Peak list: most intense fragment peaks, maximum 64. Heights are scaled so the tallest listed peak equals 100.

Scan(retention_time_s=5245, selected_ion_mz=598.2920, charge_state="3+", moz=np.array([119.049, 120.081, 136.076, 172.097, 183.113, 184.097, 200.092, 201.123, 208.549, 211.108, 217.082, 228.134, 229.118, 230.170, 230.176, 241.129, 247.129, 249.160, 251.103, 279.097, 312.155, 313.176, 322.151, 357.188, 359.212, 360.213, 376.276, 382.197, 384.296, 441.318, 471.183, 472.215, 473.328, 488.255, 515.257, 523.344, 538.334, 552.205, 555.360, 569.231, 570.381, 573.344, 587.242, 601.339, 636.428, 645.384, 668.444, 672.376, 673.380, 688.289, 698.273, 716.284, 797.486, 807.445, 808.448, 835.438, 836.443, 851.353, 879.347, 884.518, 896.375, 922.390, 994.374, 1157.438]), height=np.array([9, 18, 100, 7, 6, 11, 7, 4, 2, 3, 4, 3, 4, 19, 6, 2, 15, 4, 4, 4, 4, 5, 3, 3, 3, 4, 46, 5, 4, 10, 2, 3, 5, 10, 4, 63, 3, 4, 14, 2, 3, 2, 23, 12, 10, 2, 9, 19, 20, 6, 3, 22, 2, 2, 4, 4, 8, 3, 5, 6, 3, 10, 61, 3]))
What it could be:
1) (ac)-GTRDDEYDYLFK(tmt): 0.99
Modifications: acetylation on the N-terminus and a TMT 6/10/11-plex tag on K12 | Intensity explained: 59% | Bond coverage: 9 of 11 | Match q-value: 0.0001 | Order taken from the database: G1-R3
Peak annotations: y1+ 376.276, y2+ 523.344, y3+ 636.428, b3+ 357.188, b4+ 472.215, b5+ 587.242, b6+ 716.284, b7+ 879.347, b8+ 994.374, b9+ 1157.438, b5-H2O+ 569.231, b6-H2O+ 698.273, a6+ 688.289, a7+ 851.353, int. YD-CO 251.103, int. YD 279.097, Imm-F 120.081, Imm-Y 136.076, whole tag 230.170

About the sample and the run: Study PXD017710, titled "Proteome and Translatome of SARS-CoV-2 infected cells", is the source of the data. The sample comes from Homo sapiens. Human cells were infected with SARS-CoV-2 and their proteome and translatome were profiled at 2, 6, 10 and 24 hours after infection. Samples were multiplexed with TMT labelling, with a bridge channel of control sample, and the pooled multiplex was fractionated by high-pH reversed-phase chromatography. Conditions of this sample: run type: fraction series; material: cells; fraction: 1. Digestion: trypsin. The mass spectrometer used was Q Exactive HF, with HCD as the fragmentation method.